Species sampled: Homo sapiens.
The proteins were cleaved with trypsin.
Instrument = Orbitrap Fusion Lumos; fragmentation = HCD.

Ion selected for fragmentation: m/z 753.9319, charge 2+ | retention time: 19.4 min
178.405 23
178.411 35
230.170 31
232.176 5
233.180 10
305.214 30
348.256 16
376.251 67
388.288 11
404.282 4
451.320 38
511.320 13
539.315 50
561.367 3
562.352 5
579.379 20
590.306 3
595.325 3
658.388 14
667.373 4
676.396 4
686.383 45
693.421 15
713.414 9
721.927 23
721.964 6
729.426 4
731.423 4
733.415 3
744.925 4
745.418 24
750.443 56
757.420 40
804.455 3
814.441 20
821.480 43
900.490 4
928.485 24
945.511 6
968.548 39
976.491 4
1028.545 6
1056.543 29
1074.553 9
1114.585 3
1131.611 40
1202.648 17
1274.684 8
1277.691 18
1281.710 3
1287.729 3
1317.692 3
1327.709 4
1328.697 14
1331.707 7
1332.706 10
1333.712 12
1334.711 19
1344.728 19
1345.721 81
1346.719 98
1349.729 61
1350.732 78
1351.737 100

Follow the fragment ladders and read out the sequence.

From precursor m/z 753.9319 and charge 2+, the neutral mass comes to 1505.849 Da.

y ladder, read from the C-terminal end, beginning with water plus a proton (19.018):
y1 451.320: +432.302 = K(+304.21)
y2 579.379: +128.059 = Q
y3 693.421: +114.042 = N
y4 750.443: +57.022 = G
y5 821.480: +71.037 = A
y6 968.548: +147.068 = F
y7 1131.611: +163.063 = Y
What remains between the final y ion and the whole peptide (MH+)? 375.25 = A with the terminal +304.21

b series from the N-terminal end, starting value H+ (1.007):
b1 376.251: +375.244 = A with the terminal +304.21
b2 539.315: +163.064 = Y
b3 686.383: +147.068 = F
b4 757.420: +71.037 = A
b5 814.441: +57.021 = G
b6 928.485: +114.044 = N
b7 1056.543: +128.058 = Q
Subtracting water and the last b ion from MH+: 432.30 = K(+304.21)

Peptide: [TMTpro]-AYFAGNQK[TMTpro] | calculated mass: 1505.849 Da.

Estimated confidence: firm
Peak identities: 305.214 is intact tag; 348.256 is a1; 376.251 is b1; 451.320 is y1; 511.320 is a2; 539.315 is b2; 561.367 is y2-H2O; 562.352 is y2-NH3; 579.379 is y2; 658.388 is a3; 676.396 is y3-NH3; 686.383 is b3; 693.421 is y3; 729.426 is a4; 733.415 is y4-NH3; 744.925 is prec-H2O++; 745.418 is prec-NH3++; 750.443 is y4; 757.420 is b4; 804.455 is y5-NH3; 814.441 is b5; 821.480 is y5; 900.490 is a6; 928.485 is b6; 968.548 is y6; 1028.545 is a7; 1056.543 is b7; 1114.585 is y7-NH3; 1131.611 is y7